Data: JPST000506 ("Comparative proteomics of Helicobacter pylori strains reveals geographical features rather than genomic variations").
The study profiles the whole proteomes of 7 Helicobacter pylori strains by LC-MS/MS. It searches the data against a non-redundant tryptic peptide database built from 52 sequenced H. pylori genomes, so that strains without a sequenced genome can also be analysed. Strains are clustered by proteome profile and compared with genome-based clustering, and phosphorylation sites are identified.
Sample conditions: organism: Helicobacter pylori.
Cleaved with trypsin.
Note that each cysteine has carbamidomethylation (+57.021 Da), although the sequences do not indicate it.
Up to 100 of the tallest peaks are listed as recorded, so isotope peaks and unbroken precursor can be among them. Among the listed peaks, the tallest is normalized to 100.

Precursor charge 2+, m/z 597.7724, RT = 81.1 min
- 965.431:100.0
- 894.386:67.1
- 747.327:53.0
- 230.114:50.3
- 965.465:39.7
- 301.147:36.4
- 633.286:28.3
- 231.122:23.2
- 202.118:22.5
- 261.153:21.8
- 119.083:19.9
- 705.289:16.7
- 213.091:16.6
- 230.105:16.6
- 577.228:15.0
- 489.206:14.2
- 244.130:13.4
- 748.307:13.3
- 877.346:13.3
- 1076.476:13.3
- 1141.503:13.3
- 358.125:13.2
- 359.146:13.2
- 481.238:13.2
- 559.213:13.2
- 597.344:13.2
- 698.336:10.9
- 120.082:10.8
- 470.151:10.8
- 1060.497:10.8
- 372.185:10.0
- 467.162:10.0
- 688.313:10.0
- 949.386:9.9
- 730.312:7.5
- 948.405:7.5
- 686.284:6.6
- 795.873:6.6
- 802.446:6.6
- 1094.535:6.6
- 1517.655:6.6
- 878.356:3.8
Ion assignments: 261.153 -> y2 +NK | 633.286 -> y5 +NEE | 747.327 -> y6 +N | 894.386 -> y7 +F | 965.431 -> y8 +A | 230.114 -> b2 +TQ | 301.147 -> b3 +A | 244.130 -> y2-NH3 | 372.185 -> y3-H2O | 730.312 -> y6-NH3 | 948.405 -> y8-NH3 | 1076.476 -> y9-NH3 | 213.091 -> b2-NH3 | 202.118 -> a2 | 120.082 -> immonium F
Match: TQAFNNEENK
Posterior probability: 0.99
Elemental formula: C49H75N15O20 | Bond coverage: 5 of 9 | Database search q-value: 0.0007 | Observed mass: 1193.530 Da | Order not fixed by the main ion series: T1-Q2, N6-E8, N9-K10